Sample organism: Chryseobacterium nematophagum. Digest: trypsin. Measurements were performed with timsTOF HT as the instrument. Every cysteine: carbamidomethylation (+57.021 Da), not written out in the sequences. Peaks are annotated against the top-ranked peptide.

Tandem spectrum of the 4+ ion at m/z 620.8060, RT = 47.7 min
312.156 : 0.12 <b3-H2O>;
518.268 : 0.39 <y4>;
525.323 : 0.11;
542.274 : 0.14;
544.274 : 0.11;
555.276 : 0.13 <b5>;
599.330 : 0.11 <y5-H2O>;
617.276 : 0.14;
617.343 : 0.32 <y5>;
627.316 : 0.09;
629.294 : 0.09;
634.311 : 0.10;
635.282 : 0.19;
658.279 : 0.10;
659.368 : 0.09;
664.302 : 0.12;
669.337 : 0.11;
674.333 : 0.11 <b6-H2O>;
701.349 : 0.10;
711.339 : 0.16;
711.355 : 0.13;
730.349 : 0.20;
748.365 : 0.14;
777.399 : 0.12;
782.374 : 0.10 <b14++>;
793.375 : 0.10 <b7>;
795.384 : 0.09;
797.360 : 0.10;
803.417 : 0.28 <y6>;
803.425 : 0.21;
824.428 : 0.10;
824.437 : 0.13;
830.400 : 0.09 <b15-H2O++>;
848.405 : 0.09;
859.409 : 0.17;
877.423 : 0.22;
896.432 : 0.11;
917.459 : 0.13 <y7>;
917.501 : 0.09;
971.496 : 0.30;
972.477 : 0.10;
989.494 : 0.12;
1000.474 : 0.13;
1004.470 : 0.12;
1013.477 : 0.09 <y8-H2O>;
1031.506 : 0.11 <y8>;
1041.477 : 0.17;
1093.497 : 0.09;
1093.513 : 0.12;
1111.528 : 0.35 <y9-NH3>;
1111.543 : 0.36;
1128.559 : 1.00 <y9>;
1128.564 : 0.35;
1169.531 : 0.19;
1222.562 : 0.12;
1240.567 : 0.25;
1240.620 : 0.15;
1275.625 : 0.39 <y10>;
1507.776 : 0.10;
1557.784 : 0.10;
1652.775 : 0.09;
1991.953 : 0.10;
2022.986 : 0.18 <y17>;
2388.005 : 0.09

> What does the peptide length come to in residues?
Residue count: 21.

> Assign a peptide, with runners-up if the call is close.
DTLQPHTPDSIFPNNWVSFHK (0.99)

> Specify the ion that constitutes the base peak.
The peak at m/z 1128.559 belongs to y9, i.e. the last 9 residues (PNNWVSFHK), charge 1+.